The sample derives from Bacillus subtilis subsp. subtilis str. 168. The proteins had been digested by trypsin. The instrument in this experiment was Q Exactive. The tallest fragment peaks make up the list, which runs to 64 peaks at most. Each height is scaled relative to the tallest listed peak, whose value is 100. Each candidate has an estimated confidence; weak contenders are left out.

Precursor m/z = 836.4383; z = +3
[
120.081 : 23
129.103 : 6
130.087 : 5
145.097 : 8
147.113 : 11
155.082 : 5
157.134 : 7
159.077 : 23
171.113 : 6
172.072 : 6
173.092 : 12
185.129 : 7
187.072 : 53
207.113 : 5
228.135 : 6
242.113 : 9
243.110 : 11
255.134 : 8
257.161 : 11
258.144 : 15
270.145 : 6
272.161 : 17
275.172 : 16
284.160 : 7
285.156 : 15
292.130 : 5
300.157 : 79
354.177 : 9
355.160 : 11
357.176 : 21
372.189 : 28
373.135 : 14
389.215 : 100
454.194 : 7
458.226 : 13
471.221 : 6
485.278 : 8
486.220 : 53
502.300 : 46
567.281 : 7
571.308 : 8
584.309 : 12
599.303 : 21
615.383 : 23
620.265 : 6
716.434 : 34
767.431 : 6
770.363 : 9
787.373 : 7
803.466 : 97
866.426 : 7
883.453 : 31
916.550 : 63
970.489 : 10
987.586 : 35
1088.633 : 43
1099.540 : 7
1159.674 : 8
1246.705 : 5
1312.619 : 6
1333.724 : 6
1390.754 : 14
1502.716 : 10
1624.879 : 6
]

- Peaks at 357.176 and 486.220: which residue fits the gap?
  Gap 129.044: glutamate (E), residue mass 129.043.

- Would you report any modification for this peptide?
  Nope.

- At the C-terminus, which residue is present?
  Lysine, written K.

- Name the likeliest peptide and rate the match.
  DAIGEIGNISFGSSATALSTLLNQK
Assignment confidence: near certain, 99%

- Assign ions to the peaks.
  147.113 [y1], 275.172 [y2], 389.215 [y3], 502.300 [y4], 615.383 [y5], 716.434 [y6], 803.466 [y7], 916.550 [y8], 987.586 [y9], 1088.633 [y10], 1159.674 [y11], 1246.705 [y12], 1333.724 [y13], 1390.754 [y14], 1624.879 [y16], 187.072 [b2], 300.157 [b3], 357.176 [b4], 486.220 [b5], 599.303 [b6], 770.363 [b8], 883.453 [b9], 970.489 [b10], 129.103 [y1-H2O], 130.087 [y1-NH3], 257.161 [y2-H2O], 258.144 [y2-NH3], 372.189 [y3-NH3], 485.278 [y4-NH3], 866.426 [b9-NH3], 1099.540 [b11-H2O], 1502.716 [b16-H2O], 159.077 [a2], 272.161 [a3], 458.226 [a5], 571.308 [a6], 145.097 [AT-CO internal], 155.082 [AT-H2O internal], 157.134 [AI-CO internal], 171.113 [IG internal], 172.072 [GN internal], 173.092 [AT internal], 185.129 [AI internal], 228.135 [NI internal], 243.110 [NQ internal], 285.156 [IGN internal], 292.130 [SFG internal], 120.081 [imm(F)]